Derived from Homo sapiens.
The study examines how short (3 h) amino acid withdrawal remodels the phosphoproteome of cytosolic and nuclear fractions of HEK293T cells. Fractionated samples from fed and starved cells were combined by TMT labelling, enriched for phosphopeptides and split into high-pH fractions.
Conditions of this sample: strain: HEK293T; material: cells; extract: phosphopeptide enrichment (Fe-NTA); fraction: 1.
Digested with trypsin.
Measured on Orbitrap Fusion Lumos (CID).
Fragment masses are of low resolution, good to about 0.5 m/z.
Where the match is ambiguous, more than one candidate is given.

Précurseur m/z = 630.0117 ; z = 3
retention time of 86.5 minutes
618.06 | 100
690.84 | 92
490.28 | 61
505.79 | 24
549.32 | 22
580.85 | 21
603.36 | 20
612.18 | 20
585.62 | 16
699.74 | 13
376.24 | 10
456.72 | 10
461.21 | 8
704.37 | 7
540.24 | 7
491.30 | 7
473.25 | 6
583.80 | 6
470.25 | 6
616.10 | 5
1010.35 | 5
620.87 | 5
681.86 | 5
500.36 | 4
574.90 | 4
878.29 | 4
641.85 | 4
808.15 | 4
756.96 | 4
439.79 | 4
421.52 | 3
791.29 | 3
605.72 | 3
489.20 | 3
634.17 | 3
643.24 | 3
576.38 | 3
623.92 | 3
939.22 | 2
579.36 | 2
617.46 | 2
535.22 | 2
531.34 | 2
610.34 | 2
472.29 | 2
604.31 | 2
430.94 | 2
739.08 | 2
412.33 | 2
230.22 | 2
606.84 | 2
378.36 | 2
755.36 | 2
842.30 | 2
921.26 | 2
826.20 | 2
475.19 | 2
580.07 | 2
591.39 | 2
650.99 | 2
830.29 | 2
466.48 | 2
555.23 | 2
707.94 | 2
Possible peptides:
1) [TMT6plex]-AIS[Phospho]TGSLASSTLNK[TMT6plex]	0.70
2) [TMT6plex]-AIST[Phospho]GSLASSTLNK[TMT6plex]	0.25
3) [TMT6plex]-AISTGS[Phospho]LASSTLNK[TMT6plex]	0.05
Organism: Homo sapiens
Ions assigned (best match): 376.24 = y1; 439.79 = y6 2+; 456.72 = b8-H3PO4 2+; 461.21 = b7-H2O 2+; 470.25 = b7 2+; 473.25 = y2-NH3; 490.28 = y2; 491.30 = y2 iso1; 500.36 = b9-H3PO4 2+; 505.79 = b8 2+; 540.24 = b9-H2O 2+; 549.32 = b9 2+; 583.80 = b10-H2O 2+; 603.36 = y3; 604.31 = y3 iso1; 643.24 = b11 2+; 690.84 = b12-H2O 2+; 699.74 = b12 2+; 704.37 = y4; 756.96 = b13 2+; 1010.35 = b8